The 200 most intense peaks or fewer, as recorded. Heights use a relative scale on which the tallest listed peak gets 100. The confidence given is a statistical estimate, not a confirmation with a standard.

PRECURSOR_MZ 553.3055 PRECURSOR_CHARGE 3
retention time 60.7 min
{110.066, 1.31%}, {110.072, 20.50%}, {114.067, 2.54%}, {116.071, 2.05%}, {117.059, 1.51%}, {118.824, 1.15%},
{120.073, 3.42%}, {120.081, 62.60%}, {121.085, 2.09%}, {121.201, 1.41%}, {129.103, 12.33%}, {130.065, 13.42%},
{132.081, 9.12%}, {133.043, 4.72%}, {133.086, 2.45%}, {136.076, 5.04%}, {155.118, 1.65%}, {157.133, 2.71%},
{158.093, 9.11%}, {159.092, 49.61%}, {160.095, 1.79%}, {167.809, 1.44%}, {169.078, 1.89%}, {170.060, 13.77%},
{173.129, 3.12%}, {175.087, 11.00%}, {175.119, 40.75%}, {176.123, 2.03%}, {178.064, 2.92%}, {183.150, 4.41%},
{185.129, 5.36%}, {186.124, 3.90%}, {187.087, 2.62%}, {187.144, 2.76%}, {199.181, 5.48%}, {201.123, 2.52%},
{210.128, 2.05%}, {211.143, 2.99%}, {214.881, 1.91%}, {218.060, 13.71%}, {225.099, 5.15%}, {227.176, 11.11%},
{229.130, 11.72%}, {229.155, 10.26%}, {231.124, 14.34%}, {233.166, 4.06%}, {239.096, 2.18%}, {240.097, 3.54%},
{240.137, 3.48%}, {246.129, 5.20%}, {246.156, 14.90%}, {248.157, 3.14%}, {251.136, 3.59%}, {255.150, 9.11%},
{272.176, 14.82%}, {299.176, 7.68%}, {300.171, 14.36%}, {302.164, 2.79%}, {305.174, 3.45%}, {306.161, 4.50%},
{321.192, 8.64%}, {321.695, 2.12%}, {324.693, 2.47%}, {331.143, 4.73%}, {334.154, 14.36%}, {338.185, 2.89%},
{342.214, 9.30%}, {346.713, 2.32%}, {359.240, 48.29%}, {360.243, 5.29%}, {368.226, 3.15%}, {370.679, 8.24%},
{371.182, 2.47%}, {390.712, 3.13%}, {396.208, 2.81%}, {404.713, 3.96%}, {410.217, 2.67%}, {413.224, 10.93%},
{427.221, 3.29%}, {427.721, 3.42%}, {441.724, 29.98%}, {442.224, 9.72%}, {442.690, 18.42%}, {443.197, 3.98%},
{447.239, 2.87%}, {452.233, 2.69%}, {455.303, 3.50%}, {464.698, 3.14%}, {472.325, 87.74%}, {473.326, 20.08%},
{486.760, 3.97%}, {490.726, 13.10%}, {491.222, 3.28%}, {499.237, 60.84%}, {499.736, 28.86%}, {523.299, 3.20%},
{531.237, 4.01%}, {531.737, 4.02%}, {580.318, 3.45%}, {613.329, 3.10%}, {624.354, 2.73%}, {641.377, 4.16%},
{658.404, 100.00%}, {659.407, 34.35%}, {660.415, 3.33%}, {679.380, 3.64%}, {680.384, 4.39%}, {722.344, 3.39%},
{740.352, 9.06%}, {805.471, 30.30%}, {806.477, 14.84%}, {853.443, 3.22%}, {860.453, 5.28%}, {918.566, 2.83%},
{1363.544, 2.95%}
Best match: GKHSIGC(+57.02)LFWLLAR, 0.98
Modifications: carbamidomethylation on C7; Calculated mass: 1656.8923 Da; Error: +1.5 ppm; Matched intensity: 65%; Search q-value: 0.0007; Residues the ladder does not order: G1-K2, H3-S4
Annotation: {"110.07": "Imm-H", "120.08": "Imm-F", "121.09": "Imm-F iso1", "133.04": "Imm-C(cam)", "157.13": "internal-LA-CO", "158.09": "y1-NH3", "159.09": "Imm-W", "160.10": "Imm-W iso1", "173.13": "internal-SI-CO", "175.12": "y1", "176.12": "y1 iso1", "185.13": "internal-LA", "186.12": "b2", "199.18": "internal-LL-CO", "201.12": "internal-SI", "218.06": "internal-GC(+57.02)", "225.10": "internal-HS", "227.18": "internal-LL", "229.13": "y2-NH3", "246.16": "y2", "272.18": "internal-WL-CO", "300.17": "internal-WL", "305.17": "b3-H2O", "306.16": "internal-FW-CO", "321.19": "y5-NH3^2+", "321.70": "y5-NH3^2+ iso1", "331.14": "internal-IGC(+57.02)", "334.15": "internal-FW", "338.19": "internal-HSI", "342.21": "y3-NH3", "359.24": "y3", "360.24": "y3 iso1", "370.68": "b7^2+", "371.18": "b7^2+ iso1", "410.22": "b4", "427.22": "b8^2+", "427.72": "b8^2+ iso1", "447.24": "internal-LFW", "455.30": "y4-NH3", "472.33": "y4", "473.33": "y4 iso1", "523.30": "b5", "580.32": "b6", "641.38": "y5-NH3", "658.40": "y5", "659.41": "y5 iso1", "660.42": "y5 iso2", "722.34": "b7-H2O", "740.35": "b7", "805.47": "y6", "806.48": "y6 iso1", "853.44": "b8", "918.57": "y7"}

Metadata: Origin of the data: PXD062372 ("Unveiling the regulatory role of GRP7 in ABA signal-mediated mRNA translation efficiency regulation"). Sample origin: Arabidopsis thaliana. Sample details: material: seedlings, 3 days old; strain: Col-0; genotype: pACTIN2::FLAG-eL18y transgenic; extract: anti-FLAG immunoprecipitate; method: in-gel digest, nanoLC-MS/MS Q Exactive. The digestion used trypsin. Precursor fragmentation: HCD.